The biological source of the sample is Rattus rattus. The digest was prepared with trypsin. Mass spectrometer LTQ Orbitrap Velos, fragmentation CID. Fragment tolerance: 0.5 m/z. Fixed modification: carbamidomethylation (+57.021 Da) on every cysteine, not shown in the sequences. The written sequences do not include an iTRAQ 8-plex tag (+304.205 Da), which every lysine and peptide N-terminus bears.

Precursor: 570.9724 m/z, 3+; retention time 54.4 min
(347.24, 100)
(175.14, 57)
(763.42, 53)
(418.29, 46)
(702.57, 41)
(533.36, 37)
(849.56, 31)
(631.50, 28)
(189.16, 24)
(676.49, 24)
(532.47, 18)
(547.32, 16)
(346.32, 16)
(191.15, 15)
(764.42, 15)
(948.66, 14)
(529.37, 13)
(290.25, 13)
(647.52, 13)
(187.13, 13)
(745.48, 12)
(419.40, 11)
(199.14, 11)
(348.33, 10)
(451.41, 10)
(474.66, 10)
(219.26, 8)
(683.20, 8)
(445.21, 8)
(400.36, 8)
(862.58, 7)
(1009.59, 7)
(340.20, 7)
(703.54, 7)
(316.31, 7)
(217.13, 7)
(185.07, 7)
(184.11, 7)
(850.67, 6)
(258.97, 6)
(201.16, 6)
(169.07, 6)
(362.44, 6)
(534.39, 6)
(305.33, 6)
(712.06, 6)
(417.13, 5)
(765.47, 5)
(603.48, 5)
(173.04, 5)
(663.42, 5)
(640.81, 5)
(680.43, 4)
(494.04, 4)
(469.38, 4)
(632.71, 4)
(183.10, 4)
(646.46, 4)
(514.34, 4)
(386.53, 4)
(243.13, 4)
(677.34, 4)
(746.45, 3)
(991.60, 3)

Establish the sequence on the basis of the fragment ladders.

With m/z 570.9724 and charge 3+, the precursor has a neutral mass of 1709.895 Da.

Start at 19.018 (water plus a proton) and follow the y series from the C-terminus:
y1 175.14: +156.12 = R
y2 290.25: +115.11 = D
y3 347.24: +56.99 = G
y4 418.29: +71.05 = A
y5 547.32: +129.03 = E
y6 676.49: +129.17 = E
y7 763.42: +86.93 = S
y8 862.58: +99.16 = V
y9 1009.59: +147.01 = F
Last y ion to whole peptide (MH+): 701.31 = a stretch that the mass alone does not identify

b-ion series, N-terminus onward, starting at 1.007 (a proton):
b2 532.47: +531.46 = possibly A + R, or L/I + N, or Q + V, after taking off the terminal +304.21 (order not shown)
b3 631.50: +99.03 = V
b4 702.57: +71.07 = A
b5 849.56: +146.99 = F
b6 948.66: +99.10 = V

Reading, N- to C-terminus: {531.46}VAFVSEEAGDR (unresolved stretches are given as masses).

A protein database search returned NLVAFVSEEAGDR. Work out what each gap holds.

531.46 = (itraq8)-NL (calculated 531.332)
Its calculated mass is 1709.889 Da, and the precursor gives 1709.895.

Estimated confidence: very strong
Fragment annotation: 175.14 y1, 290.25 y2, 347.24 y3, 400.36 y4-H2O, 418.29 y4, 514.34 b2-H2O, 529.37 y5-H2O, 532.47 b2, 547.32 y5, 603.48 a3, 631.50 b3, 676.49 y6, 677.34 y6 13C, 683.20 b10++, 702.57 b4, 703.54 b4 13C, 763.42 y7, 764.42 y7 13C, 849.56 b5, 850.67 b5 13C, 862.58 y8, 948.66 b6, 1009.59 y9